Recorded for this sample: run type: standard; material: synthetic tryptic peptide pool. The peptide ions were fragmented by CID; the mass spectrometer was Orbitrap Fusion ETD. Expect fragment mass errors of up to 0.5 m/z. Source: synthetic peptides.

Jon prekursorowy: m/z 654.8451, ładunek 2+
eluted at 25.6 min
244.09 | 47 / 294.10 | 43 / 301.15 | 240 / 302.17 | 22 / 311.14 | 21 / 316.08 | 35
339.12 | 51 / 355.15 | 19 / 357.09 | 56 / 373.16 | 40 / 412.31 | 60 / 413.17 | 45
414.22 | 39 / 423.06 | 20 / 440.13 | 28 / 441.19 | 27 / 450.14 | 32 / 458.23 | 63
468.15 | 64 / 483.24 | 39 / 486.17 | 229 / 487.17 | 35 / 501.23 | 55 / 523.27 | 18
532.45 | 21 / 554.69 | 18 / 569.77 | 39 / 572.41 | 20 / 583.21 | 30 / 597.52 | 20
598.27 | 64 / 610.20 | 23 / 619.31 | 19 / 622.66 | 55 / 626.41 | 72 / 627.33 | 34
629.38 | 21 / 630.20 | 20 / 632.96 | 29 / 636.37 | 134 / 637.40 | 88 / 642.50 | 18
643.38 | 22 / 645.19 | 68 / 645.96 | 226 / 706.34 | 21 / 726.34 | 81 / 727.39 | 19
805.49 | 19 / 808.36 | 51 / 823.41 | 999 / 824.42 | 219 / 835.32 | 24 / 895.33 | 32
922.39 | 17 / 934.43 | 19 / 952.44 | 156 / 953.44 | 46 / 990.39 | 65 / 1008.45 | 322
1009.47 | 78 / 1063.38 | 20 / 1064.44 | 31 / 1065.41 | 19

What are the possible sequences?
LGGEEPPGASLPGK (99%)

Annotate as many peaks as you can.
301.15 (y3) | 339.12 (b4-H2O) | 357.09 (b4) | 412.31 (y9++) | 414.22 (y4) | 458.23 (a5) | 468.15 (b5-H2O) | 483.24 (y5-H2O) | 486.17 (b5) | 487.17 (b5 isotope) | 501.23 (y5) | 569.77 (y12++) | 572.41 (y6) | 583.21 (b6) | 598.27 (y13++) | 629.38 (y7) | 645.96 (p-H2O++) | 726.34 (y8) | 727.39 (y8 isotope) | 808.36 (b9) | 823.41 (y9) | 824.42 (y9 isotope) | 895.33 (b10) | 934.43 (y10-H2O) | 952.44 (y10) | 953.44 (y10 isotope) | 990.39 (b11-H2O) | 1008.45 (b11) | 1009.47 (b11 isotope) | 1064.44 (y11-NH3) | 1065.41 (y11-NH3 isotope)

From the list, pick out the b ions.
b4, b5, b6, b9, b10 and b11.